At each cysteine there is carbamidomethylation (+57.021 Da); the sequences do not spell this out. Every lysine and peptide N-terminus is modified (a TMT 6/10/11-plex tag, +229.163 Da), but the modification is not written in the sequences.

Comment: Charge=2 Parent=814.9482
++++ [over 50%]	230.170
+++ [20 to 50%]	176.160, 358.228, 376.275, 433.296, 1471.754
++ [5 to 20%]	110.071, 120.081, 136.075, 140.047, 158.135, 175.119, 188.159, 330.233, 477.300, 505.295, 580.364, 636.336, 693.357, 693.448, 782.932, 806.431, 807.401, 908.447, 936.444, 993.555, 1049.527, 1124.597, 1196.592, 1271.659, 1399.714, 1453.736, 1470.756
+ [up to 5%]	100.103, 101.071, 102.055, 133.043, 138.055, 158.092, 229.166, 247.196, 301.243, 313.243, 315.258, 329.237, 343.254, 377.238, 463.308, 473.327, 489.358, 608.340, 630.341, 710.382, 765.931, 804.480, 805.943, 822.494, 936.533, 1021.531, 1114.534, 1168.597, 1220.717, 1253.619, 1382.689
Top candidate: QFMGNELFGK (high)
Modified residues: only the fixed ones
Elemental formula: C69[13C]8H119N15[15N]2O19S
Theoretical neutral mass: 1627.8798 Da
Matched intensity: 68%
Backbone bonds with an ion: 9 of 9
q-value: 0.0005
Taxon: Nematostella vectensis
Measured neutral mass: 1627.882 Da
Residues whose order the peaks leave open: none
Labelled peaks:
- 101.07: immonium Q
- 102.06: immonium E
- 120.08: immonium F
- 230.17: cleaved tag
- 330.23: a1
- 358.23: b1
- 376.28: y1
- 433.30: y2
- 477.30: a2
- 505.30: b2
- 580.36: y3
- 608.34: a3
- 636.34: b3
- 693.36: b4
- 693.45: y4
- 804.48: y5-H2O
- 805.94: precursor-H2O^2
- 806.43: precursor-NH3^2
- 807.40: b5
- 822.49: y5
- 908.45: a6
- 936.44: b6
- 936.53: y6
- 993.56: y7
- 1021.53: a7
- 1049.53: b7
- 1124.60: y8
- 1168.60: a8
- 1196.59: b8
- 1253.62: b9
- 1271.66: y9

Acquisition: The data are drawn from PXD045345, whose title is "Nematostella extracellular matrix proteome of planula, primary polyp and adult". The sample derives from Nematostella vectensis. Experimental condition: material: decellularized mesoglea (extracellular matrix). Proteolysis: trypsin. Acquisition was done on Q Exactive.